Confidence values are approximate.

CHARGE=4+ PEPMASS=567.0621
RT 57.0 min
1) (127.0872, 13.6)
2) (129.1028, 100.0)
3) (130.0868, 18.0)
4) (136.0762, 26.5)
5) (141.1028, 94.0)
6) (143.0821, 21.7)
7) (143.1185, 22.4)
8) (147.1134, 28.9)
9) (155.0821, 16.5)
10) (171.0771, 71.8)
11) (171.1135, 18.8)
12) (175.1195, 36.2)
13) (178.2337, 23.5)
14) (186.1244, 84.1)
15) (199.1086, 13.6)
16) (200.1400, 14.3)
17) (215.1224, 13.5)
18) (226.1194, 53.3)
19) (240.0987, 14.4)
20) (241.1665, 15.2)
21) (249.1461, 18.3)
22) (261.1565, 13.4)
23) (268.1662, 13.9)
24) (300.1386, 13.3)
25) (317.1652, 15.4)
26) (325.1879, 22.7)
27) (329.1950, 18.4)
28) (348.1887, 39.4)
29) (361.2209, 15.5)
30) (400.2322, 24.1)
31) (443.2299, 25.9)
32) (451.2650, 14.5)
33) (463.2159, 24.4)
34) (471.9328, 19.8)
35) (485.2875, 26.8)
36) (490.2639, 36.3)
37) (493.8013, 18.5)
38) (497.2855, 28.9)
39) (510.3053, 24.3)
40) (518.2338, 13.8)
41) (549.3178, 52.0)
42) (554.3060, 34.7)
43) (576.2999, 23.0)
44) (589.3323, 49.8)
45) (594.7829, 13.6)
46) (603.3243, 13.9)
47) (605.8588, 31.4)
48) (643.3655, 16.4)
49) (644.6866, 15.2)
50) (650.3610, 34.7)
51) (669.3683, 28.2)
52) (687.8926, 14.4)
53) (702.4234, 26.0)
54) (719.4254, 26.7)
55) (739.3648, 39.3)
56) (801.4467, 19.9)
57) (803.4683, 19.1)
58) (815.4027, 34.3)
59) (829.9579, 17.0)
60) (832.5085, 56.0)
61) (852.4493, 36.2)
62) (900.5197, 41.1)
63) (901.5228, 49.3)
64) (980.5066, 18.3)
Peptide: [Carbamidomethyl]-KMPPRVPTAIHQLYLDSNK - 0.85
Precursor error: +4.1 ppm
Share of listed intensity explained: 31%
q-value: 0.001
From protein: Prolargin (PRELP, P51888)
Location: 235-253
Organism: Homo sapiens
Neutral mass: 2264.219 Da
Stretches of unproven order: P3-H11
Interpreted peaks: 129.1028 y1-18, 130.0868 y1-17, 136.0762 imm. Y, 147.1134 y1, 186.1244 b1, 261.1565 y2, 300.1386 b2-17, 317.1652 b2, 325.1879 b5-18^2, 348.1887 y3, 463.2159 y4, 471.9328 b12^3, 576.2999 y5, 643.3655 b11^2, 650.3610 y17^3, 739.3648 y6, 852.4493 y7, 980.5066 y8

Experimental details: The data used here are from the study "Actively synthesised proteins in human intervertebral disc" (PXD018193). The sample originates from Homo sapiens. Recorded for this sample: material: annulus fibrosus; clinical group: adolescent idiopathic scoliosis (young, non-degenerated); treatment: ex vivo explant culture with heavy arginine and lysine in hypoxia (1% oxygen); time: 7 days; medium: arginine- and lysine-free alpha-MEM with 10% dialysed FBS, Arg6 and Lys4. Proteins were subjected to digestion with trypsin. The fragmentation method was HCD, and the measurements were made on Orbitrap Fusion Lumos.